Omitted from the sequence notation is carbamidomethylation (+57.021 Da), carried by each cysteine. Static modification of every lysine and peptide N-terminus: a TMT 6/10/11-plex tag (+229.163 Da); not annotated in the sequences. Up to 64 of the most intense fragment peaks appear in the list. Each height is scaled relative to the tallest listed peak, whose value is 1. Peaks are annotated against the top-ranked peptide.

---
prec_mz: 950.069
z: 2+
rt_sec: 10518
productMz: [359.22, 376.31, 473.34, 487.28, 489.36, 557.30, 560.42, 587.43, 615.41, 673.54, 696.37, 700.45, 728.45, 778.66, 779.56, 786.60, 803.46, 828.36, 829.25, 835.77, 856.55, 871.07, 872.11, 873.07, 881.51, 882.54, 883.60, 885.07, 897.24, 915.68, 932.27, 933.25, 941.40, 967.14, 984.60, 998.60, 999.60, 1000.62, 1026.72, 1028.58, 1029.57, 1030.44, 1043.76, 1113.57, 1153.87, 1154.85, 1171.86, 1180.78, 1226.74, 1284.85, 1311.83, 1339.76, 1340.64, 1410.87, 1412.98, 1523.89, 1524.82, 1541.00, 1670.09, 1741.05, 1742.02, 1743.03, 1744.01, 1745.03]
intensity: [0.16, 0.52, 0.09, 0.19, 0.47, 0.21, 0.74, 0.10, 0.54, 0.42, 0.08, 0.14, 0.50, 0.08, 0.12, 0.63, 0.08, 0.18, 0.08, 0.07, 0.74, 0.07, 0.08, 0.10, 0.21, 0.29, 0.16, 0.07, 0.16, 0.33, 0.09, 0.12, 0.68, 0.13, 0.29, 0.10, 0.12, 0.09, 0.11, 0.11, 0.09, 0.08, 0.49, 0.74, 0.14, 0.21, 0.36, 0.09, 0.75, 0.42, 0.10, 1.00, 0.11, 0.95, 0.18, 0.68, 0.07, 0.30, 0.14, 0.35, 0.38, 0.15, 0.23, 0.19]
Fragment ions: b9 at 1339.76; b10 at 1410.87; b8 at 1226.74; y3 at 560.42; b5 at 856.55; b7 at 1113.57; precursor-H2O²⁺ at 941.40; b11 at 1523.89; y5 at 786.60; b3 at 615.41; y1 at 376.31; b4 at 728.45; y7 at 1043.76; y2 at 489.36; y4 at 673.54; y9 at 1284.85; y8 at 1171.86; y6 at 915.68; y11 at 1541.00; b6 at 984.60; y8-NH3 at 1154.85; b2 at 487.28; y10 at 1412.98; b1 at 359.22; a4 at 700.45; y7-NH3 at 1026.72; b9 13C at 1340.64; a3 at 587.43; a9 at 1311.83; b11 13C at 1524.82
ID: EQQLQQELLALK
ID confidence: 99%
Mods: only the fixed ones
Backbone bonds with an ion: 11 of 11
Precursor neutral mass: 1898.123 Da

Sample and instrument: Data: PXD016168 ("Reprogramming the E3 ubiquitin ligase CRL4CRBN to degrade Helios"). Organism: Homo sapiens. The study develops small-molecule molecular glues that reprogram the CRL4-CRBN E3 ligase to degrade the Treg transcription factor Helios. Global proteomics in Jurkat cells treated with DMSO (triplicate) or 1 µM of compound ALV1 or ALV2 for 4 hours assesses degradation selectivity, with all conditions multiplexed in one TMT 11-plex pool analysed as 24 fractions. The peptides result from digestion with trypsin. Acquired on Orbitrap Fusion Lumos with CID. Low-resolution MS/MS; allow 0.5 m/z on fragment masses.